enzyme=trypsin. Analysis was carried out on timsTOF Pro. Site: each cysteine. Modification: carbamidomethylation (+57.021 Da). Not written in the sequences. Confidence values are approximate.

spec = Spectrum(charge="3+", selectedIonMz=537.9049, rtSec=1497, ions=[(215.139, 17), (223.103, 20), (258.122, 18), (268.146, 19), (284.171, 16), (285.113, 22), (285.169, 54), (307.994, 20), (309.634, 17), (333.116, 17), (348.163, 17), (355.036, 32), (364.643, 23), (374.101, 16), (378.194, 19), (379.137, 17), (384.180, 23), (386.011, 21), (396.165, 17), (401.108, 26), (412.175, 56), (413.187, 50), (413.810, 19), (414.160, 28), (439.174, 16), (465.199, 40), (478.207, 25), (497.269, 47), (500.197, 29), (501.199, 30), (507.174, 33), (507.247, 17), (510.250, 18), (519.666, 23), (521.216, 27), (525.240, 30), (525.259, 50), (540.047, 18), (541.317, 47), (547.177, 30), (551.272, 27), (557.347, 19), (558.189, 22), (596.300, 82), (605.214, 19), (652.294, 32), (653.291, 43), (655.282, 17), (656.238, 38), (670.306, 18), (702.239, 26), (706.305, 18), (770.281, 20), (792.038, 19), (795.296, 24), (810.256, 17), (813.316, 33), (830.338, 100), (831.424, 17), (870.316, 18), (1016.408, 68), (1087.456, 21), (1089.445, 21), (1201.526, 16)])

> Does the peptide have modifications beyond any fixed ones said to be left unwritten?
Modifications to report: none.

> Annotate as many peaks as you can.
{"y2": 284.171, "b4": 412.175, "a5": 497.269, "y7-NH3(2+)": 500.197, "b5-H2O": 507.247, "y4-NH3": 525.240, "b5": 525.259, "internal CQEE": 547.177, "b6": 596.300, "y5-H2O": 652.294, "y5-NH3": 653.291, "y5": 670.306, "y6-NH3": 813.316, "y6": 830.338, "y7": 1016.408, "y8": 1087.456}

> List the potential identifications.
PNAELAWCQEEHK
Match confidence: 0.99

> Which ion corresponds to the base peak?
m/z 830.338, ion y6, the last 6 residues (CQEEHK), charge 1+.

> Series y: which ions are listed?
y2, y5, y6, y7 and y8.

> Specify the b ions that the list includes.
b4, b5 and b6.